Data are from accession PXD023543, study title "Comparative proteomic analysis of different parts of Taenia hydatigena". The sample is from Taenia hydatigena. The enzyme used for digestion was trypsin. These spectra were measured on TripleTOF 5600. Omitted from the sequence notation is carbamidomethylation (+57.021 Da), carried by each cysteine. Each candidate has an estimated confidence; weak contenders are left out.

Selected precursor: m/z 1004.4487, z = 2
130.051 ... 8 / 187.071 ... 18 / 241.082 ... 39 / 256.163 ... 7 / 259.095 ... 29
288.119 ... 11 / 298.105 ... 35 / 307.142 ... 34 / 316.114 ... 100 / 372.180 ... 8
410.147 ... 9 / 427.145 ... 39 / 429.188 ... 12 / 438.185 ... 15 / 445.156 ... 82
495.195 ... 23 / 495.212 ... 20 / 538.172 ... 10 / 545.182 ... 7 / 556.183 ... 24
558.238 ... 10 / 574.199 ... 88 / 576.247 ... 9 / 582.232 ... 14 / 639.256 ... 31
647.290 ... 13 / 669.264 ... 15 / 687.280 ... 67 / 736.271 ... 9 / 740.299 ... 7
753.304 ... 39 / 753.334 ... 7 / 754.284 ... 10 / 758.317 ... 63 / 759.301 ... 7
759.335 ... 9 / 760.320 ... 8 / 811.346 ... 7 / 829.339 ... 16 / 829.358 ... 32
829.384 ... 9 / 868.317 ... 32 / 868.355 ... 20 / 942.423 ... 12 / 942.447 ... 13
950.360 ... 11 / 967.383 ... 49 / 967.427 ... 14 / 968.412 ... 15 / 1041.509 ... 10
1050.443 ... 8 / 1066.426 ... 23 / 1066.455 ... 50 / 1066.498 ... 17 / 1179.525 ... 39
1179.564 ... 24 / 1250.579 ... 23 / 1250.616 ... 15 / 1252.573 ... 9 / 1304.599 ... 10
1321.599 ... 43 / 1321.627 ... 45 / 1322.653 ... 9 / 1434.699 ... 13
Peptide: [Acetyl]-SEGEEIAALVVDNGSGMCK
Estimated confidence: 99%
Modifications: acetylation on the N-terminus
Molecular formula: C81H134N22O33S2
Monoisotopic mass: 2006.8925 Da
Precursor error: -4.8 ppm
Cleavages seen: 17 of 18
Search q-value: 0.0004
Protein match: Actin cytoplasmic 2 (TcWFU_002149, A0ABR4PZH9)
Protein positions: 2-20
Order not fixed by the main ion series: C18-K19
Annotation:
130.051 b_1
187.071 int. EG
241.082 b_2-H2O
256.163 int. IAA
259.095 b_2
288.119 a_3
298.105 b_3-H2O
307.142 y_2
316.114 b_3
427.145 b_4-H2O
438.185 y_3
445.156 b_4
495.212 y_4
556.183 b_5-H2O
574.199 b_5
582.232 y_5
639.256 y_6
669.264 b_6-H2O
687.280 b_6
736.271 y_7-NH3
740.299 b_7-H2O
753.304 y_7
758.317 b_7
811.346 b_8-H2O
829.358 b_8
868.317 y_8
942.447 b_9
950.360 y_9-NH3
967.383 y_9
1041.509 b_10
1066.455 y_10
1179.564 y_11
1250.579 y_12
1304.599 y_13-NH3
1321.627 y_13
1434.699 y_14